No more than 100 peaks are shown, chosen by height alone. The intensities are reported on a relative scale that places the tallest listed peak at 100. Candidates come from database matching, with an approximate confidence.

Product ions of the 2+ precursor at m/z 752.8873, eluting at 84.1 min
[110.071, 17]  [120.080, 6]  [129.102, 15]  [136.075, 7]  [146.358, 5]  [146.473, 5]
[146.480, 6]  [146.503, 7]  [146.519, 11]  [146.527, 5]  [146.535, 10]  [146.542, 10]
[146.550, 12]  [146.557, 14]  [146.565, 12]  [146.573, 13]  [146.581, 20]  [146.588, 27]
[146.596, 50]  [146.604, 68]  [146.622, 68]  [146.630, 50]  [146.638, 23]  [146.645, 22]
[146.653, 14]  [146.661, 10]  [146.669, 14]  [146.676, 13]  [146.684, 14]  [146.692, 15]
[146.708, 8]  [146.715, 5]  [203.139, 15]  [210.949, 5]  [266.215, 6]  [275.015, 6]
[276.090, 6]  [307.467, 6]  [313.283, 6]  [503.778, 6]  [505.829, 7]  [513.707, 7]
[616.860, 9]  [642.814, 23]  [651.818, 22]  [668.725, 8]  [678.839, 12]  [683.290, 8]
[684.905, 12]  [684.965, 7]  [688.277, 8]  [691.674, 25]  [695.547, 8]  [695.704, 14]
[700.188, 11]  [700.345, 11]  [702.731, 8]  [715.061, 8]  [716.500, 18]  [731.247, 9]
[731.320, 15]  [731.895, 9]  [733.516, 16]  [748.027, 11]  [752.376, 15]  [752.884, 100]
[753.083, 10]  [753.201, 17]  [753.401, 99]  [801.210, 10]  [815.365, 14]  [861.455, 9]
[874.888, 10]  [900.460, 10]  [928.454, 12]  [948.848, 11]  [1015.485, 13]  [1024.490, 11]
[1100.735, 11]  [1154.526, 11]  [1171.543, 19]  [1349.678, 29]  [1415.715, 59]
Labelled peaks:
203.139: y2 +LA
700.345: b6
815.365: b7 +D
928.454: b8 +L
1015.485: b9 +S
651.818: b12++ +SSI
1415.715: b13 +L
1171.543: b11-H2O
642.814: b12-H2O++
900.460: a8
752.884: precursor++
110.071: imm. H
120.080: imm. F
Best hit: SIHSFQDLSSSILA
Confidence: 90%
Runners-up: n/a
PTMs: none
Mass error: +2.1 ppm
Matched intensity: 23%
Backbone bonds with an ion: 6 of 13
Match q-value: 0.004
From protein: Perilipin-3 (PLIN3, O60664)
Location: 375-388
Species: Homo sapiens

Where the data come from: Biological source: Homo sapiens. Sample details: run type: fraction series; strain: SK-N-MC expressing HLA-A*02:01; material: cells; health: Ewing sarcoma; treatment: untreated; extract: HLA class I peptides (bb7.2 immunoprecipitation); fraction: 9. Prep note: protease digestion skipped. Instrument = Orbitrap Fusion.